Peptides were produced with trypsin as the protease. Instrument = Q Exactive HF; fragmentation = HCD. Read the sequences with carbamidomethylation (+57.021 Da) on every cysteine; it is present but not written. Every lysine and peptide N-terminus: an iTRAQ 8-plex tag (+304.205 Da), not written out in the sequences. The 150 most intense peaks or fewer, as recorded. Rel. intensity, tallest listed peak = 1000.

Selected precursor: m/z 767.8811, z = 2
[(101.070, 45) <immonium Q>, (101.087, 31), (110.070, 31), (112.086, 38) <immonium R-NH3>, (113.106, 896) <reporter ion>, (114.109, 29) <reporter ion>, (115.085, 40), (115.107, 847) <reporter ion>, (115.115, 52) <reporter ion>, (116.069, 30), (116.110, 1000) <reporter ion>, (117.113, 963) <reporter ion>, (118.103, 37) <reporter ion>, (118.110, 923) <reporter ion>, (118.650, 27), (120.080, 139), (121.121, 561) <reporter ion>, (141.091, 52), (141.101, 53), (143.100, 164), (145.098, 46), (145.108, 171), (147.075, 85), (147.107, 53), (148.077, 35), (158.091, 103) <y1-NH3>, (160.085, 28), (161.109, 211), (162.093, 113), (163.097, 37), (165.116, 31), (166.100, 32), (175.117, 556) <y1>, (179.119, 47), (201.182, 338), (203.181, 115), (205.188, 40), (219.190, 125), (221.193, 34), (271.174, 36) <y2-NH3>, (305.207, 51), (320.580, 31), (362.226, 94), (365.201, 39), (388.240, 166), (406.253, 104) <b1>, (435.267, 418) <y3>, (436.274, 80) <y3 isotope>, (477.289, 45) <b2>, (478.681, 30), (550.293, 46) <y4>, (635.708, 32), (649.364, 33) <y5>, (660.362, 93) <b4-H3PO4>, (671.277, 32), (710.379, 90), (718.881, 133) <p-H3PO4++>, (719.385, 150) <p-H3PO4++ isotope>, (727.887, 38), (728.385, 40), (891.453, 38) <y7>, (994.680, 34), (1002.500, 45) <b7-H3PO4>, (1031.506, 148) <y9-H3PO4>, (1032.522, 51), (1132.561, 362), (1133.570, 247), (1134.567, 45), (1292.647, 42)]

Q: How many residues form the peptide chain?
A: Residues: 10.

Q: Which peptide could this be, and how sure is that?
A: TAS[Phospho]NQVDFLR (0.99)

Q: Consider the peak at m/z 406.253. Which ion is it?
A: The peak at m/z 406.253 is assigned to b1, which represents the first residue (T), charge 1+.

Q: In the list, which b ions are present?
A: b1 and b2.